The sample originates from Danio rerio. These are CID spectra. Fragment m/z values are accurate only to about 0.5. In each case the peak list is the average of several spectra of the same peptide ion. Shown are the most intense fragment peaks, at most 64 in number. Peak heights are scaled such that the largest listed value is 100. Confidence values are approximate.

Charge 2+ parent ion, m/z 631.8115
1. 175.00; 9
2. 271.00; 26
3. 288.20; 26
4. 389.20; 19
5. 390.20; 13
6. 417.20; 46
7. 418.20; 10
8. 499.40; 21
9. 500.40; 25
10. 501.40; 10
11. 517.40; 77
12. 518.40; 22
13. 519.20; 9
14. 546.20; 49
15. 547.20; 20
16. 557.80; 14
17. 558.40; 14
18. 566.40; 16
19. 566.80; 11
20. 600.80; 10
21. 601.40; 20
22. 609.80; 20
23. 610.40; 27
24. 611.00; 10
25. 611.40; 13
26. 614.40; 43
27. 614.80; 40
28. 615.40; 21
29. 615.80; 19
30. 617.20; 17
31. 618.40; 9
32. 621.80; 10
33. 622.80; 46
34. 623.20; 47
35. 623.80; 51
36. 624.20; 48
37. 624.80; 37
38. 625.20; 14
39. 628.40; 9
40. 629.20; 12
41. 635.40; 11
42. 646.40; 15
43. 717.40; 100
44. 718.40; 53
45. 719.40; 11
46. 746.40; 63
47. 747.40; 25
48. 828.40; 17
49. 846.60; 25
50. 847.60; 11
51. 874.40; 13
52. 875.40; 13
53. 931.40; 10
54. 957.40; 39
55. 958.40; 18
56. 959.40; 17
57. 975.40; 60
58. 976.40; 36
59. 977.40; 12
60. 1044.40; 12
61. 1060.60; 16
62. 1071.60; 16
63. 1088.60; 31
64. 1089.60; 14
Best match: MREEAEQTLR
Conf.: secure
PTMs: none; Monoisotopic mass: 1261.6085 Da; Share of listed intensity explained: 50%; Backbone bonds with an ion: 7 of 9
Matched peaks: 175.00 is y1, 288.20 is b2 or y2, 389.20 is a3 or y3, 417.20 is b3, 418.20 is b3 iso1, 517.40 is y4, 518.40 is y4 iso1, 546.20 is b4, 547.20 is b4 iso1, 566.40 is y9^2, 617.20 is b5, 623.20 is precursor-H2O^2, 628.40 is y5-H2O, 646.40 is y5, 717.40 is y6, 718.40 is y6 iso1, 746.40 is b6, 747.40 is b6 iso1, 828.40 is y7-H2O, 874.40 is b7, 957.40 is b8-H2O, 975.40 is y8 or b8, 1088.60 is b9, 1089.60 is b9 iso1